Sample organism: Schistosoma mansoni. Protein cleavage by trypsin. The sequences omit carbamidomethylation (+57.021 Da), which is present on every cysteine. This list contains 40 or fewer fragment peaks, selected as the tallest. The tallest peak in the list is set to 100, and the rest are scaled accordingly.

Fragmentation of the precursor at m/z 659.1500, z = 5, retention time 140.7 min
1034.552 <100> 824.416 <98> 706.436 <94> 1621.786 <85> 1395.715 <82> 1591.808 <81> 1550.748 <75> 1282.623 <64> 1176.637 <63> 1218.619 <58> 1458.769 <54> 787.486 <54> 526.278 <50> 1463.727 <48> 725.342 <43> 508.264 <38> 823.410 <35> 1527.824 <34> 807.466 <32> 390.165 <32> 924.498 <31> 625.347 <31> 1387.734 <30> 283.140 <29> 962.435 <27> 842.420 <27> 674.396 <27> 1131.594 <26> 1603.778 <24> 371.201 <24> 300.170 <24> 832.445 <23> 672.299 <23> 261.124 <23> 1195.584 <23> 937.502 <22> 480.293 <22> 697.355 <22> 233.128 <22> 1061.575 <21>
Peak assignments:
* 371.201 = y3 +HSK
* 508.264 = y4 +H
* 1195.584 = y10
* 1282.623 = y11 +S
* 1395.715 = y12 +I
* 1591.808 = y14 +PV
* 480.293 = b4
* 674.396 = b6 +PP
* 787.486 = b7 +L
* 1176.637 = b10 +PYE
* 1387.734 = b12 +PN
* 1458.769 = b13 +A
* 832.445 = y7-CH4SO
* 1131.594 = y10-CH4SO
* 1218.619 = y11-CH4SO
* 1527.824 = y14-CH4SO
* 283.140 = internal PNA
* 390.165 = internal PYE
* 672.299 = internal PYEPNA
* 697.355 = internal PPLPYE
Sequence: KHTLPPLPYEPNALEPVISGEIM(ox)QLHHSK
How sure: very likely, 90%
Modifications: oxidation on M23; Molecular formula: C149H235N39O43S; Calculated monoisotopic mass: 3290.7122 Da; Precursor mass error: +0.4 ppm; Explained intensity: 47%; Backbone bonds with an ion: 12 of 28; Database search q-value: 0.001; From protein: Superoxide dismutase (G4VSQ5); Residues: 20-48; Organism: Schistosoma mansoni; Specificity: one end was not made by the enzyme